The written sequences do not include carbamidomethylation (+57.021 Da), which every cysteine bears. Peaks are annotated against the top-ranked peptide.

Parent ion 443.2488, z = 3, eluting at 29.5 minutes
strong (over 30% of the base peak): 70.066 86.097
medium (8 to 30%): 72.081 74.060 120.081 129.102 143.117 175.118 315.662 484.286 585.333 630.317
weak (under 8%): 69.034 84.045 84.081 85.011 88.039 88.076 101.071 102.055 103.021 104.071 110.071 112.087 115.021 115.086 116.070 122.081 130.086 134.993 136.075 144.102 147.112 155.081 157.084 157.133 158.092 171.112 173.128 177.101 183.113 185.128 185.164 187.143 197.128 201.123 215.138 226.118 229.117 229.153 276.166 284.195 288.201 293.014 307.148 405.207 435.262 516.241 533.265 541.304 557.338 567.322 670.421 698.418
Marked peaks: 175.118 -> y1, 276.166 -> y2, 405.207 -> y3, 533.265 -> y4, 630.317 -> y5, 315.662 -> y5(2+), 484.286 -> b4, 585.333 -> b5, 698.418 -> b6, 158.092 -> y1-17, 516.241 -> y4-17, 307.148 -> y5-17(2+), 567.322 -> b5-18, 557.338 -> a5, 670.421 -> a6, 187.143 -> internal-TL-28, 197.128 -> internal-TL-18, 215.138 -> internal-TL, 226.118 -> internal-PQ, 70.066 -> imm. P, 72.081 -> imm. V, 74.060 -> imm. T, 84.045 -> imm. E-18, 86.097 -> imm. L/I, 88.039 -> imm. D, 101.071 -> imm. Q, 102.055 -> imm. E, 112.087 -> imm. R-17
Top candidate: RLVDTLPQETR
Posterior probability: 99%
Alternative assignments: none in contention
PTMs: none | Theoretical neutral mass: 1326.7256 Da | Precursor error: -0.7 ppm | Explained intensity: 69% | Bonds covered: 7 of 10 | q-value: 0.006

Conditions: The digest was prepared with trypsin. Peptide fragmentation: HCD.